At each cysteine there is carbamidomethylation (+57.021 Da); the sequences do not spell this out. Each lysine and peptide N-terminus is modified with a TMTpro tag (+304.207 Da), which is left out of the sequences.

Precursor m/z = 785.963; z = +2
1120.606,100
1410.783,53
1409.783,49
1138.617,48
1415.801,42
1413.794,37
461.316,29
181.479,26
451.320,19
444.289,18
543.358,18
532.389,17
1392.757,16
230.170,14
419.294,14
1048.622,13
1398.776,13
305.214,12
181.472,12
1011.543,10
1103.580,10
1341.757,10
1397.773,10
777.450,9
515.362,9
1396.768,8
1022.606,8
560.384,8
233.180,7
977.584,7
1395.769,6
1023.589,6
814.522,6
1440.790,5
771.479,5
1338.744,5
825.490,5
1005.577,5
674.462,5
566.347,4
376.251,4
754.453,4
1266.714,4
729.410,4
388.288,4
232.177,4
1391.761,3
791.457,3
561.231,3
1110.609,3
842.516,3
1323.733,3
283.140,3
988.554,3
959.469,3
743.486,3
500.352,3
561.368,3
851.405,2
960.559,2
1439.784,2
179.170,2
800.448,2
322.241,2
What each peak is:
int PNA: 283.14
tag ion: 305.21
y(1): 451.32
b(1): 461.32
a(2): 532.39
b(2)-NH3: 543.36
b(2): 560.38
int PNAYD: 561.23
y(2): 566.35
y(3): 729.41
a(4): 743.49
b(4)-NH3: 754.45
b(4): 771.48
p-NH3++: 777.45
y(4): 800.45
a(5): 814.52
b(5)-NH3: 825.49
b(5): 842.52
a(6): 977.58
b(6)-NH3: 988.55
b(6): 1005.58
y(6): 1011.54
b(7)-NH3: 1103.58
y(7): 1110.61
b(7): 1120.61
Peptide candidates:
#1 RVPNAYDK (confidence 99%)
Mods: only the fixed ones | Elemental formula: C58[13C]14H117N15[15N]4O19 | Monoisotopic mass: 1569.9124 Da | Bond coverage: 6 of 7 | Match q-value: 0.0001

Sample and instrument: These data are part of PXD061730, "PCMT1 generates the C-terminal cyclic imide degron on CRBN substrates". Species listed for the study: Homo sapiens and Mus musculus. Recorded for this sample: run type: fraction series; material: hippocampus; tmt channels: wild type and Crbn knockout mice (4 each); fraction: 14. Enzymatic digestion was performed using trypsin. For these measurements the instrument was Orbitrap Eclipse and fragmentation was done by HCD.